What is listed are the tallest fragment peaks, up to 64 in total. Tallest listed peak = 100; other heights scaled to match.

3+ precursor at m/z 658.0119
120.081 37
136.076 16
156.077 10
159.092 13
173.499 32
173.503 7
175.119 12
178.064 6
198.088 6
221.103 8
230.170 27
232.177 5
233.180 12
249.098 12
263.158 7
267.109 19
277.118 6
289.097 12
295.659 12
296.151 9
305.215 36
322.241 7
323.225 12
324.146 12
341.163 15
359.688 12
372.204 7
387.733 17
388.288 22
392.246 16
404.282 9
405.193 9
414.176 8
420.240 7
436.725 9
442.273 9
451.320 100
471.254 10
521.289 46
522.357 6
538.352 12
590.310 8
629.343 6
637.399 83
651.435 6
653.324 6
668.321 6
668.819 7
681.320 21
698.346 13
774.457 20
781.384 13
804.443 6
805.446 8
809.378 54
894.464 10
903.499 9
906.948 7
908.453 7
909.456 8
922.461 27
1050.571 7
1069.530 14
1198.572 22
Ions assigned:
* 451.320 = y1
* 637.399 = y2
* 774.457 = y3
* 387.733 = y3^2+
* 903.499 = y4
* 1050.571 = y5
* 392.246 = b1
* 521.289 = b2
* 681.320 = b3
* 809.378 = b4
* 922.461 = b5
* 1069.530 = b6
* 1198.572 = b7
* 668.321 = b8^2+
* 653.324 = a3
* 781.384 = a4
* 894.464 = a5
* 249.098 = internal-EH-H2O
* 267.109 = internal-EH
* 277.118 = internal-FE
* 289.097 = internal-C[Carbamidomethyl]Q
* 296.151 = internal-HW-CO
* 324.146 = internal-HW
* 414.176 = internal-FEH
* 120.081 = F immonium
* 159.092 = W immonium
* 305.215 = whole tag
* 668.819 = b8^2+ M+1
Possible identities: {"[TMTpro]-SEC[Carbamidomethyl]QLFEHWK[TMTpro]": 0.99}
PTMs: a TMTpro tag on the N-terminus, carbamidomethylation on C3 and a TMTpro tag on K10
Calculated mass: 1971.0170 Da
Intensity explained: 63%
Bonds covered: 9 of 9
From protein: ATP-binding cassette sub-family C member 8 (Abcc8, Q09429)
Protein positions: 920-929
Organism: Rattus norvegicus
Measured neutral mass: 1971.014 Da
Stretches of unproven order: none

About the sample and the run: Taxonomy: Rattus norvegicus. The sample: material: whole brain. The protease here was trypsin. The instrument was Orbitrap Fusion, and the fragmentation method was HCD.